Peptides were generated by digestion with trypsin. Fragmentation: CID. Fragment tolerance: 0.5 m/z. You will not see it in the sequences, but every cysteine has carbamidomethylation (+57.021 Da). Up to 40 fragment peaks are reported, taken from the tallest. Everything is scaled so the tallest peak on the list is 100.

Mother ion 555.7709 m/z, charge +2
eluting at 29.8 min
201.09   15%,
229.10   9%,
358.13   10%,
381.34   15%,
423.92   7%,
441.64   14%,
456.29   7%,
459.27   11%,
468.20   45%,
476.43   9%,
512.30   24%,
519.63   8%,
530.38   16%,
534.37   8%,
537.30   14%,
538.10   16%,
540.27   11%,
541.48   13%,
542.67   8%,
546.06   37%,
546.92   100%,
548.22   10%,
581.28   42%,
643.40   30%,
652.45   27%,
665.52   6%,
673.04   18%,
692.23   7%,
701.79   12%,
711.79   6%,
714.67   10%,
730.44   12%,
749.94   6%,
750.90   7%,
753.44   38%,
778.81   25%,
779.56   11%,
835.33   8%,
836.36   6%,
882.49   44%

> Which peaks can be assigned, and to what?
381.34 [y3+]; 468.20 [y4+]; 581.28 [y5+]; 652.45 [y6+]; 753.44 [y7+]; 882.49 [y8+]; 229.10 [b2+]; 358.13 [b3+]; 459.27 [b4+]; 530.38 [b5+]; 643.40 [b6+]; 730.44 [b7+]; 512.30 [b5-H2O+]; 201.09 [a2+]; 546.92 [precursor-H2O++]

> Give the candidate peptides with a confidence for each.
* DIETALSM[+15.9949]SK: 99%

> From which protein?
Zinc-dependent sulfurtransferase SufU (sufU, O32163), residues 84 to 93.

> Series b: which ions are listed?
b2, b3, b4, b5, b6 and b7.